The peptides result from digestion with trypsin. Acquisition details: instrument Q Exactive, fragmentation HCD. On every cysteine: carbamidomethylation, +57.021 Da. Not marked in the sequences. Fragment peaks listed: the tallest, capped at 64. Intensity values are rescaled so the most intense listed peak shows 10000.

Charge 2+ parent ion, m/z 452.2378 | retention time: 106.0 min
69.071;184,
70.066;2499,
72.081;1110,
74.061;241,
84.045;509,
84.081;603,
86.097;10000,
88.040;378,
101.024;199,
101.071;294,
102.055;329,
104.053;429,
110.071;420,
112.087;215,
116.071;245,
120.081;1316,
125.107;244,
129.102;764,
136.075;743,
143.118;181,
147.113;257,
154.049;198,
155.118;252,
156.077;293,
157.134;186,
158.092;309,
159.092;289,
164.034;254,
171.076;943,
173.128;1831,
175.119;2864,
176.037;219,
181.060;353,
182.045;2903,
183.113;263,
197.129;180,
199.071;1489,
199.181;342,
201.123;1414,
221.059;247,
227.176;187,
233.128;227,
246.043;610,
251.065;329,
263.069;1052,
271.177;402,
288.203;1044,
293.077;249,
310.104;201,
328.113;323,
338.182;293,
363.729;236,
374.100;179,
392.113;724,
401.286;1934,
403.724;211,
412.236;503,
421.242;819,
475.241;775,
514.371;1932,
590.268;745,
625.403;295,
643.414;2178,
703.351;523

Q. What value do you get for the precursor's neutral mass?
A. Subtract 1.00728 from the m/z and multiply the result by 2: 902.461 Da.

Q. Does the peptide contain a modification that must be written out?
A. No, nothing to report.

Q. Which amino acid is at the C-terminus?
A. R, that is, arginine.

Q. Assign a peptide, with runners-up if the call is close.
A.
1. LSIDNWR | 0.98

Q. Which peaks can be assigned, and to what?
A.
86.097	L/I immonium
88.040	D immonium
112.087	R-NH3 immonium
158.092	y(1)-NH3
159.092	W immonium
173.128	a(2)
175.119	y(1)
183.113	b(2)-H2O
201.123	b(2)
475.241	y(3)
590.268	y(4)
703.351	y(5)

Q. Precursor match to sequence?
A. Computed m/z 452.2378, giving 0.0 ppm error.

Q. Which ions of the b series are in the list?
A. b2.